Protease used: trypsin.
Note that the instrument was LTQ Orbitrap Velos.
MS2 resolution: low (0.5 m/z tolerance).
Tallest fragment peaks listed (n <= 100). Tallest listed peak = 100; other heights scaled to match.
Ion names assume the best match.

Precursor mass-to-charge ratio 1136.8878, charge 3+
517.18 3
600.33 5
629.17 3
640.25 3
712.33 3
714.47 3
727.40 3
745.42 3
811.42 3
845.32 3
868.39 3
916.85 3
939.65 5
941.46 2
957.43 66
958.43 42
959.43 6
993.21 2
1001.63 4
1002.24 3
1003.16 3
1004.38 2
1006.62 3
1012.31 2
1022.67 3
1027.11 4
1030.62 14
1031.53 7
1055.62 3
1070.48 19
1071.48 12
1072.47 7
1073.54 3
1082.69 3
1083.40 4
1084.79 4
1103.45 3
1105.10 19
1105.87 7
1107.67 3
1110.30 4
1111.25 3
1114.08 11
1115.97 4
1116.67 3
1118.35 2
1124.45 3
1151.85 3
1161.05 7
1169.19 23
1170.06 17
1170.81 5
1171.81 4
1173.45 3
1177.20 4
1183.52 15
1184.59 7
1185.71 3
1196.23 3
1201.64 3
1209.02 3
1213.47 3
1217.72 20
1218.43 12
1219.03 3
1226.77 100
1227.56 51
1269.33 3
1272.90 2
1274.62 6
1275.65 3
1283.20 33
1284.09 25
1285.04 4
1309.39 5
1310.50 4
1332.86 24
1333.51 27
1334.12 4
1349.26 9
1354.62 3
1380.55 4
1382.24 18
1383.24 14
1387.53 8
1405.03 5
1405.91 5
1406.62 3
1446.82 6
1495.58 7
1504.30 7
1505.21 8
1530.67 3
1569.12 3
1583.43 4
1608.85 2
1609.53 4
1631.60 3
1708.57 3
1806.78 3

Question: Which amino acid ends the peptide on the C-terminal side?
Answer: Lysine (K)

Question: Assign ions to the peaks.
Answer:
y6	600.33
y10	1070.48
y11 +L	1183.52
y20²⁺	1030.62
y21²⁺ +C(mmts)	1105.10
y23²⁺ +AG	1169.19
y25²⁺ +LD	1283.20
y26²⁺ +V	1332.86
y27²⁺ +V	1382.24
y28²⁺ +E	1446.82
y29²⁺ +D	1504.30
b4	517.18
b13	1406.62
b26²⁺	1405.03
b5-NH3	629.17
y9 or b8	957.43
b23-H2O²⁺ or y24-H2O²⁺	1217.72
y24²⁺ or b23²⁺	1226.77
y10 iso1	1071.48
y11 iso1	1184.59

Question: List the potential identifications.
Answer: WSQDEVVLDAGC(mmts)GPGDVTHNVLLPFLPDAAVK
Estimated confidence: confident, 99%